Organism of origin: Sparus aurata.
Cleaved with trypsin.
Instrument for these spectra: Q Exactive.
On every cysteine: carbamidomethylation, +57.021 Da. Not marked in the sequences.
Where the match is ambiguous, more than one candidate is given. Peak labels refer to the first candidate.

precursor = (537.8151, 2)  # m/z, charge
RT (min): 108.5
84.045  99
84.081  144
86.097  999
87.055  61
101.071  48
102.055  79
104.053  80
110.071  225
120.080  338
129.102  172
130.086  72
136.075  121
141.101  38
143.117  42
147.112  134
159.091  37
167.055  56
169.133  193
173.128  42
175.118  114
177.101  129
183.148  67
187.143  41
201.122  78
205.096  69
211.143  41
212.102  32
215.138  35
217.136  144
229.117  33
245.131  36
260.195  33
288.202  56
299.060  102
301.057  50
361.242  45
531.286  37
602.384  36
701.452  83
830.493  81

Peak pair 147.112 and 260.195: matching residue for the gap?
The residue mass of leucine or isoleucine (L/I) is 113.084, which matches the gap of 113.083.

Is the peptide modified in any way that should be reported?
No, none.

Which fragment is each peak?
  84.045 immonium E-H2O
  84.081 immonium K-NH3
  86.097 immonium L/I
  87.055 immonium N
  102.055 immonium E
  104.053 immonium M
  129.102 y_1-H2O+
  130.086 y_1-NH3+
  147.112 y_1+
  217.136 a_2+
  245.131 b_2+
  260.195 y_2+
  361.242 y_3+
  701.452 y_6+
  830.493 y_7+

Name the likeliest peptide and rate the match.
LMENLLTLK [99%]

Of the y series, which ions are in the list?
y1, y2, y3, y6 and y7.

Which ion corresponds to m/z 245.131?
The ion observed at m/z 245.131 is b_2+. It represents the first 2 residues (LM), charge 1+.

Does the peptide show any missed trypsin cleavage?
Missed cleavages: none.